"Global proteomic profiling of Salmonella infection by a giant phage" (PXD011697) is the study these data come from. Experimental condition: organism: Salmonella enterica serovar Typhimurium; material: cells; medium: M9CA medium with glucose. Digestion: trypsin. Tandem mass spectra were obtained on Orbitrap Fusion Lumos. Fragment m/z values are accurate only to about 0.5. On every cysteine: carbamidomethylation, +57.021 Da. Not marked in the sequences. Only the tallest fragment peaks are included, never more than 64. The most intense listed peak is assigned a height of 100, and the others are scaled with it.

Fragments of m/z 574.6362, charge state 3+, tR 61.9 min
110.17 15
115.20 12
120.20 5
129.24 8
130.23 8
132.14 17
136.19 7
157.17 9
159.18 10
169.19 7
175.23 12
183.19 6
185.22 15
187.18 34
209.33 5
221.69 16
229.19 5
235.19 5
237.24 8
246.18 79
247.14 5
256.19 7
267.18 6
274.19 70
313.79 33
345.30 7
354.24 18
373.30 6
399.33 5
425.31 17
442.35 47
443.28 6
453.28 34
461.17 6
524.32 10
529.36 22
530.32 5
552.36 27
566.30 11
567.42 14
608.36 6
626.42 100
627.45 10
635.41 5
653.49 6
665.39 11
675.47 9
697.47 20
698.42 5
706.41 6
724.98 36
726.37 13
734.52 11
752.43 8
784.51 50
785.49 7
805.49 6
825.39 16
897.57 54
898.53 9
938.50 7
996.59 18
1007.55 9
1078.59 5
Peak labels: 175.23: y1, 345.30: y3, 442.35: y4, 221.69: y4(2+), 529.36: y5, 626.42: y6, 313.79: y6(2+), 697.47: y7, 784.51: y8, 897.57: y9, 996.59: y10, 567.42: y11(2+), 675.47: y13(2+), 373.30: b3, 187.18: b3(2+), 726.37: b6, 825.39: b7, 938.50: b8, 157.17: y1-H2O, 425.31: y4-NH3, 608.36: y6-H2O, 1007.55: b9-H2O, 1078.59: b10-H2O, 246.18: a2, 274.19: y2 or b2, 724.98: y14(2+) or b14(2+), 110.17: immonium H, 159.18: immonium W, 443.28: y4 13C, 530.32: y5 13C, 627.45: y6 13C, 785.49: y8 13C, 898.53: y9 13C
Interpretation: SWVSEHVLSAPSPAVR
Estimated confidence: 0.99
Calculated mass: 1720.8897 Da; Error: -1.7 ppm; Cleavages seen: 11 of 15